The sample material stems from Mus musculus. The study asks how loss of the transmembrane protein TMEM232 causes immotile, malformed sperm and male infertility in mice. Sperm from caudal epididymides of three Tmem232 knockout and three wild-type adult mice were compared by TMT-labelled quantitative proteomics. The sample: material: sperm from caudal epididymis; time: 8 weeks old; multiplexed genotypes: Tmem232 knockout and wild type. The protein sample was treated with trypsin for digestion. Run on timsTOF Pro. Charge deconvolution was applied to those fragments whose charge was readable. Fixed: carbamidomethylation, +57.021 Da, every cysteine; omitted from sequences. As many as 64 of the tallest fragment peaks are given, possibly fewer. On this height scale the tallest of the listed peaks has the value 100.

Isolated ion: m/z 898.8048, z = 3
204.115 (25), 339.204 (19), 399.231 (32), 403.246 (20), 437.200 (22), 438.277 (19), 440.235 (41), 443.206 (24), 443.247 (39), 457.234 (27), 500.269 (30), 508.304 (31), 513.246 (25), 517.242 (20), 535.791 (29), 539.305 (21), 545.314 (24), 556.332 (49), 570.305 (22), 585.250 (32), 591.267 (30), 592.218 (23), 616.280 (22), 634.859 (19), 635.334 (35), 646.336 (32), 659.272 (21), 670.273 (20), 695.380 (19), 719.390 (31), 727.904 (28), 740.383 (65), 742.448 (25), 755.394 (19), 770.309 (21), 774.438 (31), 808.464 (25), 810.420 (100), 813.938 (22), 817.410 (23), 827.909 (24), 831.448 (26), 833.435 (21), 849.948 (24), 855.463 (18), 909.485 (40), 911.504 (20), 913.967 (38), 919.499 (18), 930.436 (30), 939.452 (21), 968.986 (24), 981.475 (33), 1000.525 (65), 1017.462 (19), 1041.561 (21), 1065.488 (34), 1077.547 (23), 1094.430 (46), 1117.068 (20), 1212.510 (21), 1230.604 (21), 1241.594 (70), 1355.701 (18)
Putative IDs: {"ILLDTWQQASLAISNMVAAEVHQR": 0.90}
Formula: C118H192N34O36S; Protein's organism: Mus musculus; Measured neutral mass: 2693.393 Da
Labelled peaks: 440.24 y3 +HQR; 539.31 y4 +V; 810.42 y7 +AAE; 909.49 y8 +V; 1241.59 y11 +SNM; 556.33 b5